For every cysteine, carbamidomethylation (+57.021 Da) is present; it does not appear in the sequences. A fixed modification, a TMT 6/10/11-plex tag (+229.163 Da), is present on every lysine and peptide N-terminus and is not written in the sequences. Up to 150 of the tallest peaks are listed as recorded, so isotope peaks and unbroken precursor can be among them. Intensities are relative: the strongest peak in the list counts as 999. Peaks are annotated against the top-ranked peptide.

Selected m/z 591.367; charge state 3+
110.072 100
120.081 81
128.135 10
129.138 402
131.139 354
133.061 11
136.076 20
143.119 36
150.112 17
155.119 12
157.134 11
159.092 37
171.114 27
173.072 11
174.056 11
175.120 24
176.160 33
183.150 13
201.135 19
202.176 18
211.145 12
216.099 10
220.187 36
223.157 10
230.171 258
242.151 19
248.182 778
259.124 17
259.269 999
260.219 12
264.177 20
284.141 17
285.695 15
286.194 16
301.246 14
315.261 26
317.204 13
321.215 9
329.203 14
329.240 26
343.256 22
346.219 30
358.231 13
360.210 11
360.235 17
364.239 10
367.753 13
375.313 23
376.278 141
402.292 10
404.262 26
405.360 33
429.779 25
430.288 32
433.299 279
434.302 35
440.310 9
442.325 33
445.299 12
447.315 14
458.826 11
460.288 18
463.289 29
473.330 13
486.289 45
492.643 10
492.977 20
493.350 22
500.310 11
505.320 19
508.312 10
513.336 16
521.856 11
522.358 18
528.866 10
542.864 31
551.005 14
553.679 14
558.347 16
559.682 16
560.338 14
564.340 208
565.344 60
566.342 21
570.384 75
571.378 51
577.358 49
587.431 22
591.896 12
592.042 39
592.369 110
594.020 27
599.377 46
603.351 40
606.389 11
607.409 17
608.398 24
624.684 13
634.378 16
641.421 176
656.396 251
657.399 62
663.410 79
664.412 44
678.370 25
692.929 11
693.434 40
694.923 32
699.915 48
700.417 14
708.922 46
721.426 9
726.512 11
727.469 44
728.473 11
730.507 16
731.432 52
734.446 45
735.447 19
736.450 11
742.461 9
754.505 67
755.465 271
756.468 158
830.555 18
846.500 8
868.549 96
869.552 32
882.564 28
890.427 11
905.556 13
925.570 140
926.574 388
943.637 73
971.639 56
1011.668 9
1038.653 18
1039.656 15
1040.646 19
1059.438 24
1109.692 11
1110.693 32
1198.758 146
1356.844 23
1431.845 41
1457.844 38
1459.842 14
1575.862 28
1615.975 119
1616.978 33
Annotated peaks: 376.278 is y1, 433.299 is y2, 564.340 is y3, 663.410 is y4, 734.446 is y5, 358.231 is b1, 486.289 is b2, 599.377 is b3, 656.396 is b4, 755.465 is b5, 868.549 is b6, 925.570 is b7, 1038.653 is b8, 1109.692 is b9, 571.378 is a3, 727.469 is a5, 242.151 is int. GLA, 230.171 is intact tag, 128.135 is tag reporter, 129.138 is tag reporter, 131.139 is tag reporter, 434.302 is y2 iso1, 565.344 is y3 iso1, 566.342 is y3 iso2, 657.399 is b4 iso1, 664.412 is y4 iso1, 728.473 is a5 iso1, 735.447 is y5 iso1, 736.450 is y5 iso2, 756.468 is b5 iso1, 869.552 is b6 iso1, 1039.656 is b8 iso1
Proposed peptides:
1) QQIGVIGLAVMGK	very strong
Molecular formula: C74[13C]8H144N18[15N]2O20S | Explained intensity: 38% | Cleavages seen: 12 of 12 | Source protein: 6-phosphogluconate dehydrogenase, NADP(+)-dependent, decarboxylating (gndA, P80859) | Location: 4-16 | Organism: Bacillus subtilis | Order not shown by the fragments: none

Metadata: The sample was prepared from Bacillus subtilis PY79. Recorded for this sample: strain: PY79; material: mature spores; extract: high pH reversed-phase peptide fraction; fraction: 8. Digest: trypsin. Note that the instrument was Orbitrap Fusion.